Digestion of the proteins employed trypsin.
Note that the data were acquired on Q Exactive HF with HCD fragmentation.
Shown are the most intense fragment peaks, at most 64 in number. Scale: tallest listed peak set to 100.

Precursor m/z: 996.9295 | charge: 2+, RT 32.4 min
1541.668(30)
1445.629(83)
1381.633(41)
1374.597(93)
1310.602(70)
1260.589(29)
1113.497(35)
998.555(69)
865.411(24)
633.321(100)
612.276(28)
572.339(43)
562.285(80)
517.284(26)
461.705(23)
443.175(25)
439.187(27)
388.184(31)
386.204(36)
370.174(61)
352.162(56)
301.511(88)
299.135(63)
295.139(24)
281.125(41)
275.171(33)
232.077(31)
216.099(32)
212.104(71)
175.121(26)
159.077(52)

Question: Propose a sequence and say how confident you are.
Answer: SAGTAC[+57.0215]AGGFTM[+15.9949]TMAGTEQK
How sure: 95%

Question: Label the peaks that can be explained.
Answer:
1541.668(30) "y15-CH4SO"
1445.629(83) "y14"
1381.633(41) "none"
1374.597(93) "y13"
1310.602(70) "y13-CH4SO"
1260.589(29) "none"
1113.497(35) "y10"
998.555(69) "none"
865.411(24) "y8"
633.321(100) "y6"
612.276(28) "none"
572.339(43) "none"
562.285(80) "y5"
517.284(26) "none"
461.705(23) "none"
443.175(25) "none"
439.187(27) "none"
388.184(31) "b5"
386.204(36) "y3-H2O"
370.174(61) "b5-H2O"
352.162(56) "none"
301.511(88) "none"
299.135(63) "b4-H2O"
295.139(24) "none"
281.125(41) "none"
275.171(33) "y2"
232.077(31) "int(AC[+57.0215])"
216.099(32) "b3"
212.104(71) "none"
175.121(26) "none"
159.077(52) "b2"

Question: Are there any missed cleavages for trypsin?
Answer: No, none.

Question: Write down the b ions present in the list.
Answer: b2, b3 and b5.